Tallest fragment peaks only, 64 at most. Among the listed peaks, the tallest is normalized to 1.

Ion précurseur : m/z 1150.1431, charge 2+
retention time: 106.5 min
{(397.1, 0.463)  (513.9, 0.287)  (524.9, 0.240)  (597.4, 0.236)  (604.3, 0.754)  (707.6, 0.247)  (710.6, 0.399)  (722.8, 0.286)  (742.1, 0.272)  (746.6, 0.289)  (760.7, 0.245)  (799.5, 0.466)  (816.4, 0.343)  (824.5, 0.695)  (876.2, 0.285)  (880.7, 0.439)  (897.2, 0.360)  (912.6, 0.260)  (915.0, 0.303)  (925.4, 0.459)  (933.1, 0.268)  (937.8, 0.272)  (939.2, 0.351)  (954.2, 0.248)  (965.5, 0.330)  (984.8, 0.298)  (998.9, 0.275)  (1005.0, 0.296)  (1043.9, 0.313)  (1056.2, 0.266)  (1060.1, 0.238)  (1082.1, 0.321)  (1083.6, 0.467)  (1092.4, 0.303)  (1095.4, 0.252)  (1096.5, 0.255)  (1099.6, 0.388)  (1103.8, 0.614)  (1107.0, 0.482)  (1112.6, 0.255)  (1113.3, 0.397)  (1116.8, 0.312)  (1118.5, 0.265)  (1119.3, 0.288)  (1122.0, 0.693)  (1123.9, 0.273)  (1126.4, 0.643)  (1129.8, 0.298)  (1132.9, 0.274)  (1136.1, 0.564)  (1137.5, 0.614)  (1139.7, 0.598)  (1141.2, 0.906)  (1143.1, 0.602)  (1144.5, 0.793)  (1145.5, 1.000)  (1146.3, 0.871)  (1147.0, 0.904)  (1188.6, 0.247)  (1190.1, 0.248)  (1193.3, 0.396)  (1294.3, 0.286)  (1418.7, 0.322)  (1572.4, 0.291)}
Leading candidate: IVTSGAGAAALAC(cam)LNLLVSLGATR
Conf.: probable
Other contenders: none
PTMs: carbamidomethylation on C13; Elemental formula: C99H175N29O31S; Precursor mass error: -0.6 ppm; Backbone bonds with an ion: 3 of 23; Observed mass: 2298.272 Da
Marked peaks: 1141.2 = precursor-H2O 2+ | 604.3 = y6 | 799.5 = b10 | 816.4 = y8 | 1043.9 = y10 or y22 2+ | 984.8 = y21-H2O 2+ | 742.1 = y14-H2O 2+

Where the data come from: The sample was taken from Methylorubrum extorquens PA1. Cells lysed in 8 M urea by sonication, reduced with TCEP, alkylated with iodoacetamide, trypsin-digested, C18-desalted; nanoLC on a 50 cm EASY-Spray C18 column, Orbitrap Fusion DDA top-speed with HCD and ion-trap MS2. The enzyme used for digestion was trypsin. Acquired on Orbitrap Fusion with HCD. The fragment scans are low resolution (about ±0.5 m/z).